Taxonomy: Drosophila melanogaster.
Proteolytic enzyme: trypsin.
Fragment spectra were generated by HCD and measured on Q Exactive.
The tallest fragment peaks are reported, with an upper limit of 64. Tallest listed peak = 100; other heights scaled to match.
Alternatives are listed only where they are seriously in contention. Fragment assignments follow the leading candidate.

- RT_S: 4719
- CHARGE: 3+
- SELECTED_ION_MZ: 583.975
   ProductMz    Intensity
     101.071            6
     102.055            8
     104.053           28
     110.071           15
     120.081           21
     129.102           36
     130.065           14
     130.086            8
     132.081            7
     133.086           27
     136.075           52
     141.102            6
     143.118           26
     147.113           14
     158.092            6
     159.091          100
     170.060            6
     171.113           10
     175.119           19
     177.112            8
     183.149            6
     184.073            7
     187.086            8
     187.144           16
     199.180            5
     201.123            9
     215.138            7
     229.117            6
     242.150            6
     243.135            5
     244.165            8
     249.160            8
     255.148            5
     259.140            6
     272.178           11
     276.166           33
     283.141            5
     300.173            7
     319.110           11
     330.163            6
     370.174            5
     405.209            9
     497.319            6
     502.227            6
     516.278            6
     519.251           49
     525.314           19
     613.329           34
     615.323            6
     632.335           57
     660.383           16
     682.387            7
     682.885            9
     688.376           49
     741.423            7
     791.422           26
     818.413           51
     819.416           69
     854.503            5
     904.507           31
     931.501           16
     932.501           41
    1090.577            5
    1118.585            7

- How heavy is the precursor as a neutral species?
  1748.903 Da, calculated as (m/z − 1.00728) × 3.

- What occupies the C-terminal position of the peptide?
  Arginine, R.

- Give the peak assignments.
  175.119 → y(1) +R
276.166 → y(2) +T
405.209 → y(3) +E
519.251 → y(4) +N
632.335 → y(5) +L
818.413 → y(6) +W
931.501 → y(7) +L
525.314 → b(5)
688.376 → b(6) +Y
819.416 → b(7) +M
932.501 → b(8) +L
1118.585 → b(9) +W
158.092 → y(1)-NH3
259.140 → y(2)-NH3
502.227 → y(4)-NH3
497.319 → a(5)
660.383 → a(6)
791.422 → a(7)
904.507 → a(8)
201.123 → int. LS
272.178 → int. LW-CO
300.173 → int. LW
102.055 → immonium E
104.053 → immonium M
136.075 → immonium Y
159.091 → immonium W

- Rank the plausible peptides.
  RPLSAYMLWLNETR
Estimated confidence: 0.99